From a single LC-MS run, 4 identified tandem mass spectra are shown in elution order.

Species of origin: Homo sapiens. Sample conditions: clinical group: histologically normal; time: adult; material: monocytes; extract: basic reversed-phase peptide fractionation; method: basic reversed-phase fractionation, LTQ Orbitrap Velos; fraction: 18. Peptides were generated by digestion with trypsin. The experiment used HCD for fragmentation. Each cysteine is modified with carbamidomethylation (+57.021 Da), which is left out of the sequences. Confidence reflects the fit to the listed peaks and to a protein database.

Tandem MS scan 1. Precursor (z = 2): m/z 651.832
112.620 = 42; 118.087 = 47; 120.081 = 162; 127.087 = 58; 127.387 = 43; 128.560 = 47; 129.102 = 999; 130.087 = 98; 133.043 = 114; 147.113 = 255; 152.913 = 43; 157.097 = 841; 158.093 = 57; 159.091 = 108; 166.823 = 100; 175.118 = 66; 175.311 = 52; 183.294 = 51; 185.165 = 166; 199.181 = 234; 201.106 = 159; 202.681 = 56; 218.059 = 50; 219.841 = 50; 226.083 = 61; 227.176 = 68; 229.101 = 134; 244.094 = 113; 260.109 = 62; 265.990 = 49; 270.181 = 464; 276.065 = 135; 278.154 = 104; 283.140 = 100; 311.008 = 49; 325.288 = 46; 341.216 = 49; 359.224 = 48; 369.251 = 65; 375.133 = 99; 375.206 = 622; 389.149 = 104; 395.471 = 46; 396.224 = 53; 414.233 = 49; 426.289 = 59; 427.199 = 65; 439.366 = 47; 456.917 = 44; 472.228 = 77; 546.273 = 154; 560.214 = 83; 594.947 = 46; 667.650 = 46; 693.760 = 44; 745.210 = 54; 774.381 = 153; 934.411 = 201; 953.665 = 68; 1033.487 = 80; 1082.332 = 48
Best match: [Carbamyl]-LLVCDLGNPMK, very high, 99%
Protein's organism: Homo sapiens
Matched peaks: [(129.102, "a1"), (130.087, "y1-NH3"), (133.043, "C(cam) immonium"), (147.113, "y1"), (157.097, "b1"), (201.106, "internal PM-CO"), (229.101, "internal PM"), (260.109, "internal VC"), (270.181, "b2"), (276.065, "internal CD"), (278.154, "y2"), (369.251, "b3"), (375.133, "internal VCD"), (375.206, "y3"), (389.149, "internal CDL"), (472.228, "y4-NH3"), (546.273, "y5"), (774.381, "y7"), (934.411, "y8"), (1033.487, "y9")]

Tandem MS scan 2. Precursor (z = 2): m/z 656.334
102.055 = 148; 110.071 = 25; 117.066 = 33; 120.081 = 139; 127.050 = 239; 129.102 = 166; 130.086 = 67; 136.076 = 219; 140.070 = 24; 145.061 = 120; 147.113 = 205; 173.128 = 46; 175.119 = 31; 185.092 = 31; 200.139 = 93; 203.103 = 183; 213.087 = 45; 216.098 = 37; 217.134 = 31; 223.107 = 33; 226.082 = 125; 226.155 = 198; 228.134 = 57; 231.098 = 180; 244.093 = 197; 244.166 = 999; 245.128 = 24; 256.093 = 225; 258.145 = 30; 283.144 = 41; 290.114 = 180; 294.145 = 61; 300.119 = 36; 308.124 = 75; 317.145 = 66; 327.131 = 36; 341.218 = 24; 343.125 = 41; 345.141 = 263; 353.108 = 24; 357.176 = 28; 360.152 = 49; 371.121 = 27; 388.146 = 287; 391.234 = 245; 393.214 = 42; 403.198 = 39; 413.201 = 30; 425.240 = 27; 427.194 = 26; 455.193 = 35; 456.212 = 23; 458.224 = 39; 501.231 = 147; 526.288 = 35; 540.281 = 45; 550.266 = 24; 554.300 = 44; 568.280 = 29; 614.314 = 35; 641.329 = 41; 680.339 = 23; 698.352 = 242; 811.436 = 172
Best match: [Carbamyl]-TENLLGSYFPK, very high, 99%
Protein's organism: Homo sapiens
Matched peaks: [(102.055, "E immonium"), (117.066, "a1"), (120.081, "F immonium"), (129.102, "y1-H2O"), (130.086, "y1-NH3"), (136.076, "Y immonium"), (145.061, "b1"), (147.113, "y1"), (200.139, "internal NL-CO"), (216.098, "internal EN-CO"), (217.134, "internal FP-CO"), (226.082, "internal EN-H2O"), (226.155, "y2-H2O"), (228.134, "internal NL"), (244.093, "internal EN"), (244.166, "y2"), (245.128, "internal FP"), (256.093, "b2-H2O"), (258.145, "internal LGS"), (290.114, "internal GSY-H2O"), (308.124, "internal GSY"), (341.218, "internal NLL"), (357.176, "internal ENL"), (360.152, "a3"), (371.121, "b3-NH3"), (388.146, "b3"), (391.234, "y3"), (455.193, "internal GSYF"), (501.231, "b4"), (554.300, "y4"), (614.314, "b5"), (641.329, "y5"), (680.339, "y6-H2O"), (698.352, "y6"), (811.436, "y7")]

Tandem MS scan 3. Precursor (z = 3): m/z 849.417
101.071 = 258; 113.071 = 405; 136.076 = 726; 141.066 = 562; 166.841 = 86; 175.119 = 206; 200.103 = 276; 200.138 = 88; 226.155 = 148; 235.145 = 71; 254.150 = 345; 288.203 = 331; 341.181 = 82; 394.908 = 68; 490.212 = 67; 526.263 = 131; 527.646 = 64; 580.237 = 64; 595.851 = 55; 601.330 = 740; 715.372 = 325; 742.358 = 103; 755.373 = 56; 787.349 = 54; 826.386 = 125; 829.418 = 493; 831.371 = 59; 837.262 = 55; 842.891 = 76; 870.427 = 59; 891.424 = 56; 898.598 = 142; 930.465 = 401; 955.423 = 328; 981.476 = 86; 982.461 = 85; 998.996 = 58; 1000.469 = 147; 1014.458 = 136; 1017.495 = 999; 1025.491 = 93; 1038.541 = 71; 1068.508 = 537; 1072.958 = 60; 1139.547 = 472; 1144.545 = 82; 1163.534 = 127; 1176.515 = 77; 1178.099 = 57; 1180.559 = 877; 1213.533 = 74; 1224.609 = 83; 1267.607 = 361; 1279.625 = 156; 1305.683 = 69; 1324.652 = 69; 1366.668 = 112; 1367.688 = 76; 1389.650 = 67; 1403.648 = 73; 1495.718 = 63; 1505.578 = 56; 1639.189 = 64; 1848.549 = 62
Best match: [Carbamyl]-PLSNAYHELAQVYSTNNPSELR, very high, 99%
Protein's organism: Homo sapiens
Matched peaks: [(101.071, "Q immonium"), (113.071, "a1"), (136.076, "Y immonium"), (141.066, "b1"), (175.119, "y1"), (200.103, "internal AQ"), (226.155, "a2"), (254.150, "b2"), (288.203, "y2"), (341.181, "b3"), (526.263, "b5"), (601.330, "y5"), (715.372, "y6"), (826.386, "b7"), (829.418, "y7"), (930.465, "y8"), (955.423, "b8"), (1000.469, "y9-NH3"), (1017.495, "y9"), (1068.508, "b9"), (1139.547, "b10"), (1163.534, "y10-NH3"), (1180.559, "y10"), (1267.607, "b11"), (1279.625, "y11"), (1366.668, "b12")]

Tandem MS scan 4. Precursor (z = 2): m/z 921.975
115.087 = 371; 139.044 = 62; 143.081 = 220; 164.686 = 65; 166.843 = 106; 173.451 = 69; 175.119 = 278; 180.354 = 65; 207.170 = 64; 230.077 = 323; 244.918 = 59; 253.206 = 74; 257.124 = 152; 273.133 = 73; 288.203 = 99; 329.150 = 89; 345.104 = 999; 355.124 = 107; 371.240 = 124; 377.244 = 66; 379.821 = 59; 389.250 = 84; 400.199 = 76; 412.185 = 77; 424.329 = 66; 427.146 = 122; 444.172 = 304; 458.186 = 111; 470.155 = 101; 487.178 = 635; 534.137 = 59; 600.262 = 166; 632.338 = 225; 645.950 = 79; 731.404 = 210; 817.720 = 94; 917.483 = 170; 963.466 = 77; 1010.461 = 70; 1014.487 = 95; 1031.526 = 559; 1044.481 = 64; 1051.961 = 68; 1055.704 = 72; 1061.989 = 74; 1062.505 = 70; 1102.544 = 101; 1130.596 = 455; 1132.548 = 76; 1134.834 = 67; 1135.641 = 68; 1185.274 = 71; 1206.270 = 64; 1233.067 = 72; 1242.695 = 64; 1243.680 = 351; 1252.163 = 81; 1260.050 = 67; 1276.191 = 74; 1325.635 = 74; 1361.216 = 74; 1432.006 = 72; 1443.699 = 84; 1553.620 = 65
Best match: [Carbamyl]-VNDDIIVNWVNETLR, very high, 99%
Protein's organism: Homo sapiens
Matched peaks: [(115.087, "a1"), (143.081, "b1"), (175.119, "y1"), (230.077, "internal ND"), (257.124, "b2"), (288.203, "y2"), (345.104, "internal NDD"), (355.124, "b3-NH3"), (371.240, "y3-H2O"), (389.250, "y3"), (400.199, "internal VNW"), (458.186, "internal NDDI"), (470.155, "b4-NH3"), (487.178, "b4"), (600.262, "b5"), (632.338, "y5"), (731.404, "y6"), (917.483, "y7"), (1031.526, "y8"), (1130.596, "y9"), (1243.680, "y10")]